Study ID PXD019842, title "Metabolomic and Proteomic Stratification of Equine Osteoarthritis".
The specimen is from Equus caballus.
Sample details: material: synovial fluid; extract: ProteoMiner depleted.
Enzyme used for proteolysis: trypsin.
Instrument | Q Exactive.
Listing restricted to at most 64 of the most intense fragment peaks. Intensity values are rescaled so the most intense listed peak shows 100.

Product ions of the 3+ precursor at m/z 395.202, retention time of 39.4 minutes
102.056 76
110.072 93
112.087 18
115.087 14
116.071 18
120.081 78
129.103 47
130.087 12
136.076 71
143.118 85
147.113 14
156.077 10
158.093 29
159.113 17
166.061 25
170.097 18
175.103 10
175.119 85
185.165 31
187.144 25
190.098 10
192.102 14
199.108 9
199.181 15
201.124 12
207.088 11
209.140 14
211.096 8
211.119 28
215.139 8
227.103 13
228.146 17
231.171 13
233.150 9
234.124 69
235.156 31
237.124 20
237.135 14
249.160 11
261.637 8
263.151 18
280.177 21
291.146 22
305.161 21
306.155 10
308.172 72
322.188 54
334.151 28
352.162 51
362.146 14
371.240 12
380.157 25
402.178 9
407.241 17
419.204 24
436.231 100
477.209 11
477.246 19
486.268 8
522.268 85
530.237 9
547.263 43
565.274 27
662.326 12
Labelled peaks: 175.119 (y1), 322.188 (y2), 436.231 (y3), 565.274 (y4), 662.326 (y5), 308.172 (b2), 407.241 (b3), 522.268 (b4), 261.637 (b4++), 158.093 (y1-NH3), 305.161 (y2-NH3), 419.204 (y3-NH3), 547.263 (y4-H2O), 143.118 (a1), 280.177 (a2), 199.108 (internal PE-CO), 209.140 (internal HV-CO), 227.103 (internal PE), 237.135 (internal HV), 352.162 (internal HVD), 102.056 (immonium E), 110.072 (immonium H), 112.087 (immonium R-NH3), 120.081 (immonium F)
Plausible peptides: {"(cam)-LHVDPENFR": "40%", "LH(cam)VDPENFR": "35%"}
Measured neutral mass: 1182.584 Da